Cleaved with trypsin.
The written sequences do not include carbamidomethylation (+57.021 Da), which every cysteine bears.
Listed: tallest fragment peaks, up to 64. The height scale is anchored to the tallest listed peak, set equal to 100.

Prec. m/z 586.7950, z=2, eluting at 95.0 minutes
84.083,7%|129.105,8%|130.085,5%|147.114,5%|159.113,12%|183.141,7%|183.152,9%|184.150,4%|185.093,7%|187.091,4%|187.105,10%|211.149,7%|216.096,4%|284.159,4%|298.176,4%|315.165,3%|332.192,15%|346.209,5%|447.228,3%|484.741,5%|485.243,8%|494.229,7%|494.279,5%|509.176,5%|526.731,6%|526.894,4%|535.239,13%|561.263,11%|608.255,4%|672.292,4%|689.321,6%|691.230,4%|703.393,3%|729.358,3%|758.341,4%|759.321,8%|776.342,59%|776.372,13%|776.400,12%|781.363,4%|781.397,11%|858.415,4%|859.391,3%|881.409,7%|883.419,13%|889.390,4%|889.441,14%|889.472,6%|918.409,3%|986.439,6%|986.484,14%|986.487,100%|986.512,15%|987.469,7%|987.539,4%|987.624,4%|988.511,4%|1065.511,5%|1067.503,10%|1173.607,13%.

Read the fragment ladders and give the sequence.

Precursor neutral mass is 1171.575 Da (m/z 586.7950, charge state 2+).

Stepping through the y ions from the C-terminus, beginning from water plus a proton (19.018):
y1 147.114: +128.096 = K
y3 332.192: +185.078 = maybe A + N, or G + Q; order not shown
y4 447.228: +115.036 = D
y5 561.263: +114.035 = N
y6 689.321: +128.058 = Q
y7 776.342: +87.021 = S
y8 889.441: +113.099 = L/I
y9 986.487: +97.046 = P
Remaining mass between the last y ion and MH+: 186.10 = maybe W, or S + V; order not shown

b series, N-terminal end first, starting from the mass of a proton (1.007):
b ion 187.105: +186.098 = maybe W, or S + V; order not shown
b ion 284.159: +97.054 = P

What the steps support is [186.098 Da]PLSQND[185.078 Da]K; they leave the rest open. L stands for leucine or isoleucine, which have the same mass.

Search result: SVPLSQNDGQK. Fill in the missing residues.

The gap of 186.098 is SV, calculated 186.100.
The gap of 185.078 is GQ, calculated 185.080.
The peptide's calculated mass is 1171.583 Da.

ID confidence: 0.99
Peak annotations:
- y(1)-NH3+, 130.085
- y(1)+, 147.114
- a(2)+, 159.113
- b(2)+, 187.105
- internal SQ, 216.096
- b(3)+, 284.159
- internal PLS, 298.176
- y(3)-NH3+, 315.165
- y(3)+, 332.192
- y(4)+, 447.228
- y(9)-H2O++, 484.741
- y(9)-NH3++, 485.243
- y(5)+, 561.263
- y(6)-NH3+, 672.292
- y(6)+, 689.321
- y(7)-H2O+, 758.341
- y(7)-NH3+, 759.321
- y(7)+, 776.342
- b(9)-NH3+, 881.409
- y(8)+, 889.441
- y(9)+, 986.487